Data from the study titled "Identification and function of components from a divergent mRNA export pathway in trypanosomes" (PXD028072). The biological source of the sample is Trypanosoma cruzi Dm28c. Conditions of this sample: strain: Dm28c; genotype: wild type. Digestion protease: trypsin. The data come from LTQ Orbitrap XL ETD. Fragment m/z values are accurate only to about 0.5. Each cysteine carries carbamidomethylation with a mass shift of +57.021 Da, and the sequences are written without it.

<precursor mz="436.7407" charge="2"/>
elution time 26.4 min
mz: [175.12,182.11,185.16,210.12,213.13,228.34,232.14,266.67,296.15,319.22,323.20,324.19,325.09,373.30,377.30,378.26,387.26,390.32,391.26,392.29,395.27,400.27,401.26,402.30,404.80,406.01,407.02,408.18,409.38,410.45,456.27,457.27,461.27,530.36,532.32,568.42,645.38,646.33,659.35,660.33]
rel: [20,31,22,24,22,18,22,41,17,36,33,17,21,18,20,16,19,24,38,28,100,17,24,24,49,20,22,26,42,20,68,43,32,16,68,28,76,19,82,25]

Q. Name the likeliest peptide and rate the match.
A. QVLHYGR, probability 0.98

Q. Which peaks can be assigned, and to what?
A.
mz,ion
175.12,y1+
210.12,b2-H2O+
228.34,b2+
232.14,y2+
266.67,y4++
323.20,b3-H2O+ or y5++
377.30,y3-H2O+
395.27,y3+
532.32,y4+
645.38,y5+
646.33,y5+ isotope

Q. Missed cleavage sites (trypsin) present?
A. Zero.